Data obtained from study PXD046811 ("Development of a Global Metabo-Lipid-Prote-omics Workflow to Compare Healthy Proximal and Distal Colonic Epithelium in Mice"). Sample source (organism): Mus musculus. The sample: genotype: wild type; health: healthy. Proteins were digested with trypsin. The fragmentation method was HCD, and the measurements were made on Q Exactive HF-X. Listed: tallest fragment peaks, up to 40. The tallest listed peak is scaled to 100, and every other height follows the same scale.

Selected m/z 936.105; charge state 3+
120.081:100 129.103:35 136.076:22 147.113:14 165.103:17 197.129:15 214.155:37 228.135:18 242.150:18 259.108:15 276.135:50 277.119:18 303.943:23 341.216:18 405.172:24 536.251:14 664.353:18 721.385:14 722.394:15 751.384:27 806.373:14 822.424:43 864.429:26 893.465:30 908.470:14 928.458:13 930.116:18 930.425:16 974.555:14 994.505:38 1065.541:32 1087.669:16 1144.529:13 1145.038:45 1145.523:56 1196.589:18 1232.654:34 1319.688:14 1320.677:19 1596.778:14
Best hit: QIFEPGLGMEHC(cam)DTLNVSLQMGSNK as its M+1 isotope
Confidence in the match: 0.55
Alternatives: other 0.45
Observed mass: 2805.293 Da (M+1 peak)
Fragment annotation:
120.081 100 Imm-F
129.103 35 y1-H2O
136.076 22 unknown
147.113 14 y1
165.103 17 unknown
197.129 15 unknown
214.155 37 a2
228.135 18 int. GLG
242.150 18 b2
259.108 15 unknown
276.135 50 unknown
277.119 18 unknown
303.943 23 unknown
341.216 18 unknown
405.172 24 unknown
536.251 14 y5
664.353 18 unknown
721.385 14 unknown
722.394 15 unknown
751.384 27 unknown
806.373 14 y22+++
822.424 43 unknown
864.429 26 y8
893.465 30 unknown
908.470 14 unknown
928.458 13 unknown
930.116 18 unknown
930.425 16 unknown
974.555 14 unknown
994.505 38 unknown
1065.541 32 unknown
1087.669 16 unknown
1144.529 13 y21++
1145.038 45 y21++ M+1
1145.523 56 unknown
1196.589 18 unknown
1232.654 34 unknown
1319.688 14 unknown
1320.677 19 unknown
1596.778 14 unknown